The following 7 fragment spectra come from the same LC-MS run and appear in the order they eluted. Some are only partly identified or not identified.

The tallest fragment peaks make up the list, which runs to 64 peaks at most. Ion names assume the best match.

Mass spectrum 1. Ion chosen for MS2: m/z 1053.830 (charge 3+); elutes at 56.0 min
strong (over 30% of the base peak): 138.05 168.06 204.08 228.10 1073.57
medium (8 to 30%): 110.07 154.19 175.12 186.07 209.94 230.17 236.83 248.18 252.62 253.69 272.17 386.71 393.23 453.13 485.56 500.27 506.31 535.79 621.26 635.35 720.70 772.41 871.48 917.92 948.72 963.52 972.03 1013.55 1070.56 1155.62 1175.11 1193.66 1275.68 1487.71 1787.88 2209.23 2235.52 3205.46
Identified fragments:
110.07 → H immonium
138.05 → ox HexNAc fragment
168.06 → ox HexNAc-2H2O
175.12 → y1
186.07 → ox HexNAc-H2O
204.08 → ox HexNAc
230.17 → intact tag
386.71 → b4^2+
393.23 → b1
500.27 → b6^2+
506.31 → b2
535.79 → b7^2+
635.35 → b3
772.41 → b4
871.48 → b5
972.03 → Y0^2+
1070.56 → b7
1073.57 → Y1^2+
1175.11 → Y2^2+
Possible peptides: {"[TMT6plex]-YLEHVQAVITVNATR carrying about 1216 Da of N-glycan of unsettled composition": "90%"}
Measured neutral mass: 3158.468 Da

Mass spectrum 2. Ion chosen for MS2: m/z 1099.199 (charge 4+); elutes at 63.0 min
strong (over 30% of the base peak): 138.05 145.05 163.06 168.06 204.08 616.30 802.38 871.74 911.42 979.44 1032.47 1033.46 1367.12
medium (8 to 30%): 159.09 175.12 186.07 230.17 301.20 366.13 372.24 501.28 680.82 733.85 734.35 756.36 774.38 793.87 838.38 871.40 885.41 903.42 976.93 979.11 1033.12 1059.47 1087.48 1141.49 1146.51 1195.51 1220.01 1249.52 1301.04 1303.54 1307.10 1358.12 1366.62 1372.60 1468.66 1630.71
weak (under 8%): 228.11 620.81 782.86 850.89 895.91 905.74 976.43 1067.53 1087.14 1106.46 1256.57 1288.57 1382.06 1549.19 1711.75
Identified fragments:
138.05 → ox HexNAc fragment
159.09 → W immonium
168.06 → ox HexNAc-2H2O
175.12 → y1
186.07 → ox HexNAc-H2O
204.08 → ox HexNAc
230.17 → intact tag
301.20 → b1
366.13 → ox HexHexNAc
372.24 → b2
501.28 → b3
616.30 → b4
802.38 → b5
885.41 → b6-H2O
903.42 → b6
911.42 → Y1^3+
979.11 → Y2^3+
979.44 → Y2^3+ isotope
1032.47 → b7
1033.12 → Y3^3+
1087.14 → Y4^3+
1087.48 → Y4^3+ isotope
1146.51 → b8
1366.62 → Y1^2+
1367.12 → Y1^2+ isotope
1372.60 → b10
1549.19 → Y3^2+
Possible peptides: {"[TMT6plex]-AAEDWTENPEPFNASFYRR plus an N-glycan near 1865 Da; its composition is open": "90%"}
Measured neutral mass: 4392.767 Da

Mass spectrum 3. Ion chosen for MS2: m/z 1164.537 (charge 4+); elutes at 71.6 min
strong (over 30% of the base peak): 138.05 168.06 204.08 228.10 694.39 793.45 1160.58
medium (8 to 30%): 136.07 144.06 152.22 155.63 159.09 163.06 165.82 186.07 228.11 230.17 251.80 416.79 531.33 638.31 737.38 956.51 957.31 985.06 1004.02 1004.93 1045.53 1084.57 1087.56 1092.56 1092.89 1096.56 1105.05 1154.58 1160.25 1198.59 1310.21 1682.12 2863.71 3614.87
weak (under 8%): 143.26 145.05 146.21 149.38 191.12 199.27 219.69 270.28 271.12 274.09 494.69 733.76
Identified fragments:
136.07 → Y immonium
138.05 → ox HexNAc fragment
144.06 → ox HexNAc fragment
159.09 → W immonium
168.06 → ox HexNAc-2H2O
186.07 → ox HexNAc-H2O
204.08 → ox HexNAc
230.17 → intact tag
531.33 → b3
638.31 → y5
694.39 → b4
793.45 → b5
956.51 → b6
1084.57 → b7
1087.56 → y17-H2O^2+
1092.56 → Y0^3+
1092.89 → Y0^3+ isotope
1096.56 → y17^2+
1160.25 → Y1^3+
1160.58 → y18^2+
Possible peptides: {"[TMT6plex]-TTVYVYQWPAEK[TMT6plex]ENNTGVVSQTFR, glycosylated (about 1378 Da of glycan, composition uncertain), taking the precursor as the M+1 isotope peak": "90%"}
Measured neutral mass: 4654.119 Da

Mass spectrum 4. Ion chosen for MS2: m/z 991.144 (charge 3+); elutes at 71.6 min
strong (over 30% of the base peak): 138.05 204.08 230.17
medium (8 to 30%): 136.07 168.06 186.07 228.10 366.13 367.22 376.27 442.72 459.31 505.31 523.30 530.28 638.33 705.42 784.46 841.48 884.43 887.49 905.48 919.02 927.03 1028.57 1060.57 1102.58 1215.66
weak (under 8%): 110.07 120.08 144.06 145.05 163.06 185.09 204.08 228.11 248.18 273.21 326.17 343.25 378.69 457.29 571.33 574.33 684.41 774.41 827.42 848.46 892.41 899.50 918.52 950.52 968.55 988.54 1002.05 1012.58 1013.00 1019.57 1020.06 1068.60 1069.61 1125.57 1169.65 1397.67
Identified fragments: no ion series assigned
Possible peptides: not identified
Measured neutral mass: 2970.410 Da

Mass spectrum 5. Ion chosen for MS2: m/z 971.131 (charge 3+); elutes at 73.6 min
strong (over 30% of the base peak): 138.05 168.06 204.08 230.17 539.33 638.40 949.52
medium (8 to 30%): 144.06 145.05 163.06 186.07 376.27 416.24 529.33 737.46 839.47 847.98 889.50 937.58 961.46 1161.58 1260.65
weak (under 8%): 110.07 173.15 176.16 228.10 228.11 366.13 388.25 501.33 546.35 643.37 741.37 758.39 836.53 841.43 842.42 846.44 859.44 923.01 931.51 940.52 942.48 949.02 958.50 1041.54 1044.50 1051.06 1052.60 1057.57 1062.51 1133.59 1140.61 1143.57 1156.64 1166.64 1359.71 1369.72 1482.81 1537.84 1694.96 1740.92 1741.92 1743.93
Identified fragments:
138.05 → ox HexNAc fragment
144.06 → ox HexNAc fragment
168.06 → ox HexNAc-2H2O
186.07 → ox HexNAc-H2O
204.08 → ox HexNAc
230.17 → intact tag
366.13 → ox HexHexNAc
376.27 → y1
388.25 → a1
416.24 → b1
501.33 → a2
529.33 → b2
539.33 → y2
638.40 → y3
643.37 → b3
737.46 → y4
741.37 → b4-NH3
758.39 → b4
836.53 → y5
841.43 → b5-H2O
842.42 → b5-NH3
847.98 → Y0^2+
859.44 → b5
937.58 → y6
949.52 → Y1^2+
958.50 → b6
1051.06 → Y2^2+
1052.60 → y7
1057.57 → b7
1156.64 → b8
1166.64 → y8
1694.96 → Y0
Possible peptides: {"[TMT6plex]-WINDTVVVYK[TMT6plex], glycosylated (about 1216 Da of glycan, composition uncertain)": "90%"}
Measured neutral mass: 2910.371 Da

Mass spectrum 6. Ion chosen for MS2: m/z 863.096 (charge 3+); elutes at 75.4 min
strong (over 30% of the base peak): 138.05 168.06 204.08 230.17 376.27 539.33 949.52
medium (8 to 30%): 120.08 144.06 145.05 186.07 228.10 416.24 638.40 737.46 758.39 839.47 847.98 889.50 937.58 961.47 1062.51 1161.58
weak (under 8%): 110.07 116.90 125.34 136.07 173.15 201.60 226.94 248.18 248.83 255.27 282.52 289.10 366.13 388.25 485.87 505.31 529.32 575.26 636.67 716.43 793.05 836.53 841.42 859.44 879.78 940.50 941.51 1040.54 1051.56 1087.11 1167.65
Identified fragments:
136.07 → Y immonium
138.05 → ox HexNAc fragment
144.06 → ox HexNAc fragment
168.06 → ox HexNAc-2H2O
186.07 → ox HexNAc-H2O
204.08 → ox HexNAc
230.17 → intact tag
366.13 → ox HexHexNAc
376.27 → y1
388.25 → a1
416.24 → b1
529.32 → b2
539.33 → y2
638.40 → y3
737.46 → y4
836.53 → y5
847.98 → Y0^2+
859.44 → b5
937.58 → y6
949.52 → Y1^2+
Possible peptides: {"[TMT6plex]-WINDTVVVYK[TMT6plex] with an N-glycan of about 892 Da, composition not settled": "90%"}
Measured neutral mass: 2586.266 Da

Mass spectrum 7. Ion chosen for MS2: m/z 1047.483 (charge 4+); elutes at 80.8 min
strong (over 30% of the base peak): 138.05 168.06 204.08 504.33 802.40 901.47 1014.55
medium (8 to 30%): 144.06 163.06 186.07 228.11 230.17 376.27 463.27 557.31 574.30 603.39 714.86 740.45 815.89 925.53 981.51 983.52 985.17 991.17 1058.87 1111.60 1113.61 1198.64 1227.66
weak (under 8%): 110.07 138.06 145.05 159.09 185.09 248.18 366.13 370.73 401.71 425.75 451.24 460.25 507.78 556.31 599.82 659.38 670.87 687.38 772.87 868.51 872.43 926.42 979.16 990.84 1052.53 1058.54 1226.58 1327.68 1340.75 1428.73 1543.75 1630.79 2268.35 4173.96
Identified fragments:
110.07 → H immonium
138.05 → ox HexNAc fragment
144.06 → ox HexNAc fragment
159.09 → W immonium
168.06 → ox HexNAc-2H2O
186.07 → ox HexNAc-H2O
204.08 → ox HexNAc
230.17 → intact tag
366.13 → ox HexHexNAc
370.73 → y4^2+
376.27 → y1
460.25 → b2
463.27 → y6^2+
504.33 → y2
556.31 → y7^2+
574.30 → b3
599.82 → y8^2+
603.39 → y3
659.38 → a4
687.38 → b4
714.86 → y10^2+
740.45 → y4
802.40 → b5
815.89 → y12^2+
868.51 → y5
901.47 → b6
925.53 → y6
990.84 → Y0^3+
991.17 → Y0^3+ isotope
1014.55 → b7
1058.54 → Y1^3+
1058.87 → Y1^3+ isotope
1111.60 → y7
1113.61 → b8
1198.64 → y8
1227.66 → b9
1327.68 → y9
1340.75 → b10
1428.73 → y10
1543.75 → y11
1630.79 → y12
Possible peptides: {"[TMT6plex]-TENLDVIVNISDTESWGQHVQK[TMT6plex] plus an N-glycan near 1216 Da; its composition is open": "90%"}
Measured neutral mass: 4185.903 Da

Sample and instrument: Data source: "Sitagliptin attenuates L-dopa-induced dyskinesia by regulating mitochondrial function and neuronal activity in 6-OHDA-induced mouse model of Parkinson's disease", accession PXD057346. The sample was sourced from Mus musculus. The study tests whether sitagliptin, an antidiabetic drug, reduces L-dopa-induced dyskinesia in a mouse model of Parkinson's disease made by unilateral 6-OHDA lesion. Lesioned mice received L-dopa with vehicle or with sitagliptin for 11 days, and striatal proteomes were compared by TMT 11-plex labelling with high-pH fractionation. Sample details: run type: fraction series; material: striatum; mixed conditions: vehicle + L-dopa and sitagliptin + L-dopa; fraction: fraction 09. Digest: trypsin. Tandem mass spectra were obtained on Orbitrap Exploris 240 by means of HCD fragmentation.